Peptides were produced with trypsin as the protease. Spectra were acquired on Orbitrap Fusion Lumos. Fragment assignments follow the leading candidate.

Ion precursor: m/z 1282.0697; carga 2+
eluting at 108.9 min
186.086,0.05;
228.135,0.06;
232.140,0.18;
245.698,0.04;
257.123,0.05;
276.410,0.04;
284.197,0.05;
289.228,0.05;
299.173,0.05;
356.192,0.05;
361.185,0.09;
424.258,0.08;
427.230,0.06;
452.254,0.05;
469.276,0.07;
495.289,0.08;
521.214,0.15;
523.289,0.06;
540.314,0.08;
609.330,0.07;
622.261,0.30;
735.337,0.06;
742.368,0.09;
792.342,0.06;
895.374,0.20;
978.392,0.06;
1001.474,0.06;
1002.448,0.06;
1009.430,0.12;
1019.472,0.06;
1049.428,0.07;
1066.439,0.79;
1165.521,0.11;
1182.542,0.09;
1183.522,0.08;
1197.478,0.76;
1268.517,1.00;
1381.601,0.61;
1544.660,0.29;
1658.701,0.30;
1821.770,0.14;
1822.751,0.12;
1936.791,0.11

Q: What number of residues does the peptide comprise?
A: 23 amino acid residues.

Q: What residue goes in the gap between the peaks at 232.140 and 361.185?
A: Gap: 129.045 | Match: glutamate (E) | Residue mass: 129.043

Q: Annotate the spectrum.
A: 232.140: y2, 361.185: y3, 521.214: y4, 622.261: y5, 895.374: y7, 1066.439: y9, 1197.478: y10, 1268.517: y11, 1381.601: y12, 1544.660: y13, 1658.701: y14, 1821.770: y15, 1936.791: y16, 284.197: b3, 469.276: b5, 540.314: b6, 742.368: b8, 1019.472: b10, 1182.542: b11, 452.254: b5-NH3, 523.289: b6-NH3, 609.330: b7-H2O, 1001.474: b10-H2O, 1002.448: b10-NH3, 1165.521: b11-NH3, 186.086: internal GQ, 228.135: internal GLG, 257.123: internal GQA, 299.173: internal LGQ, 356.192: internal GLGQ

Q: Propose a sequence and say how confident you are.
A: LGLGQASDYNYLAMGNC[+57.0215]ITC[+57.0215]EGR
Conf.: firm, 99%